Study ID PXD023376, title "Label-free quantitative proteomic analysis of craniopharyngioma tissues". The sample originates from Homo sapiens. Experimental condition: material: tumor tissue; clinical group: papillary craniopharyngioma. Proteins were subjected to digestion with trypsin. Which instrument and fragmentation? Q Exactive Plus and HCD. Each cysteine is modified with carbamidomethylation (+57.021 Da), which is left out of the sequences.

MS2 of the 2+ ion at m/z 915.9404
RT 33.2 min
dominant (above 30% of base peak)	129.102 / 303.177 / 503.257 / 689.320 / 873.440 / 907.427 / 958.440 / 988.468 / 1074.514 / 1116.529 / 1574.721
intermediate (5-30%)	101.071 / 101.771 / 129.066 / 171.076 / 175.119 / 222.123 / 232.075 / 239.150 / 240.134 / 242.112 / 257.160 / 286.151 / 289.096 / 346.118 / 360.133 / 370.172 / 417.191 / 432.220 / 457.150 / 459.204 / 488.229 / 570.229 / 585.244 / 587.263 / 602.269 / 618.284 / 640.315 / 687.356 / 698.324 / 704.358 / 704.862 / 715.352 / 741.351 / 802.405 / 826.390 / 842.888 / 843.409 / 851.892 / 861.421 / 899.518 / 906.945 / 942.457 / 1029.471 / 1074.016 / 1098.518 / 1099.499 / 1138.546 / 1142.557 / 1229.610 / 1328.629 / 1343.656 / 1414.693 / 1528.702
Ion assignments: y(1) +R at 175.119; y(2) +Q at 303.177; y(3) +E at 432.220; y(4) +A at 503.257; y(5) +D at 618.284; y(6) +A at 689.320; y(7) +I at 802.405; y(8) +A at 873.440; y(9) +N[Deamidated] at 988.468; y(10) +Q at 1116.529; y(11) +L at 1229.610; y(12) +N at 1343.656; y(13) +A at 1414.693; y(14) +C at 1574.721; y(15) 2+ +Q at 851.892; b(2) +KQ at 257.160; b(3) +C at 417.191; b(4) +A at 488.229; b(5) +N at 602.269; b(6) +L at 715.352; b(7) +Q at 843.409; b(8) +N[Deamidated] at 958.440; b(9) +A at 1029.471; b(10) +I at 1142.557; b(12) +AD at 1328.629; b(14) +AE at 1528.702; y(2)-NH3 at 286.151; y(10)-H2O at 1098.518; y(10)-NH3 at 1099.499; y(15)-H2O 2+ at 842.888; b(2)-H2O at 239.150; b(2)-NH3 at 240.134; b(5)-NH3 at 585.244; b(6)-NH3 at 698.324; b(7)-NH3 at 826.390; a(6) at 687.356; prec-NH3 2+ at 907.427; internal CA at 232.075; internal QC at 289.096; internal CAN at 346.118; internal QCA at 360.133; internal CANL at 459.204; imm(Q) at 101.071
Top candidate: KQCANLQN[Deamidated]AIADAEQR
Probability: 99%
Molecular formula: C73H123N25O28S; Theoretical neutral mass: 1829.8690 Da; Matched intensity: 81%; Bonds covered: 15 of 15; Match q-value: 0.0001; Protein match: Keratin, type II cytoskeletal 5 (KRT5, P13647); Residues: 405-420; Protein's organism: Homo sapiens; Observed mass: 1829.866 Da